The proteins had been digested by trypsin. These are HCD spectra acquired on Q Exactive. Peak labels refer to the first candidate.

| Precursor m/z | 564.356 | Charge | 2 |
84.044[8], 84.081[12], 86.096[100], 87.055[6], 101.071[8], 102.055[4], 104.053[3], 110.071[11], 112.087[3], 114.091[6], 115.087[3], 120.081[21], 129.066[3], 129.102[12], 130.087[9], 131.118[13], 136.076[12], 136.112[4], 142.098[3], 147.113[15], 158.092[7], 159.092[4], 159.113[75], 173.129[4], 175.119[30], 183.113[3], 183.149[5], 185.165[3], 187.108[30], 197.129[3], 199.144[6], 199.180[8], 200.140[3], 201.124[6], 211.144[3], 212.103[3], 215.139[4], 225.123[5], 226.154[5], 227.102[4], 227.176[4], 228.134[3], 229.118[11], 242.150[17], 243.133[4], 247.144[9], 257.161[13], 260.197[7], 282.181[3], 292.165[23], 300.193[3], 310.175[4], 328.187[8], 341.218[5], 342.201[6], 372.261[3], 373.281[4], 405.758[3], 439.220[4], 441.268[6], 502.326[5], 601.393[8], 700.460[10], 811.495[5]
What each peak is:
147.113 → y(1) +K
260.197 → y(2) +I
373.281 → y(3) +L
502.326 → y(4) +E
601.393 → y(5) +V
700.460 → y(6) +V
187.108 → b(2) +SV
300.193 → b(3) +L
129.102 → y(1)-H2O
130.087 → y(1)-NH3
811.495 → y(7)-NH3
405.758 → y(7)-H2O^2
282.181 → b(3)-H2O
159.113 → a(2)
199.144 → int. VV
199.180 → int. LI-CO
200.140 → int. QV-CO
201.124 → int. VE-CO
215.139 → int. EL-CO
225.123 → int. EL-H2O
227.176 → int. LI
228.134 → int. QV
229.118 → int. VE
242.150 → int. LQ
243.133 → int. EL
310.175 → int. VVE-H2O
328.187 → int. VVE
341.218 → int. VLQ
342.201 → int. VEL
441.268 → int. VVEL
84.044 → imm. E-H2O
84.081 → imm. K-NH3
86.096 → imm. L/I
101.071 → imm. Q
102.055 → imm. E
Call: SVLQVVELIK
How sure: 0.99
Other contenders: none close
Modifications: none
Elemental formula: C52H94N12O15
Share of listed intensity explained: 66%
Bond coverage: 8 of 9
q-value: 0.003
Precursor neutral mass: 1126.697 Da
Termini: one end was not made by the enzyme
Order not fixed by the main ion series: S1-V2